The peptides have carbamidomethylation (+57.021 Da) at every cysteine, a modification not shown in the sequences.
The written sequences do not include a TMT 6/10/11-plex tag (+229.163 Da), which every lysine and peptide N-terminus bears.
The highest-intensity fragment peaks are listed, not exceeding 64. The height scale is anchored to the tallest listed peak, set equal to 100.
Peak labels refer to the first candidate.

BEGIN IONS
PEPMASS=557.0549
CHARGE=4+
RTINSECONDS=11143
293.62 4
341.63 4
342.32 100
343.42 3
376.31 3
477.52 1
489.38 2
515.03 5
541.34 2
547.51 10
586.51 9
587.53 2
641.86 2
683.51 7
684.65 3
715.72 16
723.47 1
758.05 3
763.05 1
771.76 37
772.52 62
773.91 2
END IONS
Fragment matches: 376.31 y1 +K | 586.51 y3 +PI | 342.32 y4++ +P | 641.86 b9++ | 715.72 b10++ +F | 771.76 b11++ or b12-H3PO4++ | 587.53 y3 M+1
Peptide call: RDSLDLAS[+79.9663]DFLPPIK
Estimated confidence: probable
Not ruled out: RDS[+79.9663]LDLASDFLPPIK [outside chance]
Positional isomers that this scan does not fully resolve.
Mods: phosphorylation on S8 | Theoretical neutral mass: 2224.1910 Da | Share of listed intensity explained: 60% | Bond coverage: 5 of 14 | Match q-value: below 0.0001 | From protein: Aquaporin-4 (Aqp4, A0A5F8MQ17) | Location: 311-325 | Organism: Mus musculus | Residues the ladder does not order: R1-D9, P13-I14

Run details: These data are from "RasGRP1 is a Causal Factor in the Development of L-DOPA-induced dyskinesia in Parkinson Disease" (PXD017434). Sample source (organism): Mus musculus. The study asks how striatal RasGRP1 contributes to L-DOPA-induced dyskinesia in a 6-hydroxydopamine lesioned mouse model of Parkinson disease. Striatum from wild type and RasGRP1 knockout mice treated with L-DOPA was analysed by TMT-labelled phosphoproteomics, with both genotypes multiplexed in each plex. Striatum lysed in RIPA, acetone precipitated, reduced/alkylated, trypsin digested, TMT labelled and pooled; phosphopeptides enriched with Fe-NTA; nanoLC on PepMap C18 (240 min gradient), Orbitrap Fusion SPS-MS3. The sample: material: striatum; treatment: L-DOPA; extract: phosphopeptide enrichment (Fe-NTA). Proteins were proteolysed with trypsin. Acquired on Orbitrap Fusion with CID. Fragments were measured at unit resolution, so match them within 0.5 m/z.